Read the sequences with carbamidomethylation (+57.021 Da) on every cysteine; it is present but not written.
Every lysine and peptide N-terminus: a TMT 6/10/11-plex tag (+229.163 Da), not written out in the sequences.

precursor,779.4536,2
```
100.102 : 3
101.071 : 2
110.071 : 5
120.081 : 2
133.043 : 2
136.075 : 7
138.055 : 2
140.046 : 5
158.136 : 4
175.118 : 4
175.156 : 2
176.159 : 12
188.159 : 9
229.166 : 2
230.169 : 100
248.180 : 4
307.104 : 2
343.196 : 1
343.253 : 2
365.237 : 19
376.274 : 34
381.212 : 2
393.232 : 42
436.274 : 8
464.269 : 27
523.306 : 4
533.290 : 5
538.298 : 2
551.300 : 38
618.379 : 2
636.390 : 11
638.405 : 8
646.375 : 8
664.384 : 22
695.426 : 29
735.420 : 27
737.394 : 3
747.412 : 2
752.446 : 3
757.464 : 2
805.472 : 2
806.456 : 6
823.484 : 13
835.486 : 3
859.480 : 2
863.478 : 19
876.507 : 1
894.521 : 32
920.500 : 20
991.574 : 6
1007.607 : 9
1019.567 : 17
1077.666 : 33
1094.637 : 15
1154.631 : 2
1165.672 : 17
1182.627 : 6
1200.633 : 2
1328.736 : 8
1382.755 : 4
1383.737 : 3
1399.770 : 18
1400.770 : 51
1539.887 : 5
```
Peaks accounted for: 376.274 -> y_1 +K, 638.405 -> y_3 +VY, 695.426 -> y_4 +G, 823.484 -> y_5 +Q, 894.521 -> y_6 +A, 1007.607 -> y_7 +I, 1094.637 -> y_8 +S, 1165.672 -> y_9 +A, 393.232 -> b_1 +Y, 464.269 -> b_2 +A, 551.300 -> b_3 +S, 664.384 -> b_4 +I, 735.420 -> b_5 +A, 863.478 -> b_6 +Q, 920.500 -> b_7 +G, 1019.567 -> b_8 +V, 1182.627 -> b_9 +Y, 806.456 -> y_5-NH3, 533.290 -> b_3-H2O, 646.375 -> b_4-H2O, 365.237 -> a_1, 436.274 -> a_2, 523.306 -> a_3, 636.390 -> a_4, 835.486 -> a_6, 991.574 -> a_8, 1154.631 -> a_9, 343.196 -> internal-ASIA, 101.071 -> immonium Q, 136.075 -> immonium Y, 230.169 -> intact tag
Suggested sequence: YASIAQGVYK
How sure: 99%
Modified residues: only the fixed ones
Elemental formula: C67[13C]8H118N14[15N]2O19
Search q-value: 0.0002
Protein match: Acyl-CoA dehydrogenase family member 11 (NEMVEDRAFT_v1g164768, A7S026)
Organism: Nematostella vectensis
Precursor neutral mass: 1556.893 Da

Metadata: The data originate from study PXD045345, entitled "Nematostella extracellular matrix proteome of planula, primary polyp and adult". Material from Nematostella vectensis was analysed. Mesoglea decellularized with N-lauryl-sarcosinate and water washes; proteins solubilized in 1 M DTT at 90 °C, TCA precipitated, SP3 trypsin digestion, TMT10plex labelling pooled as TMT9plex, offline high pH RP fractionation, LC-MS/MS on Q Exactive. Digested with trypsin. Spectrometer: Q Exactive.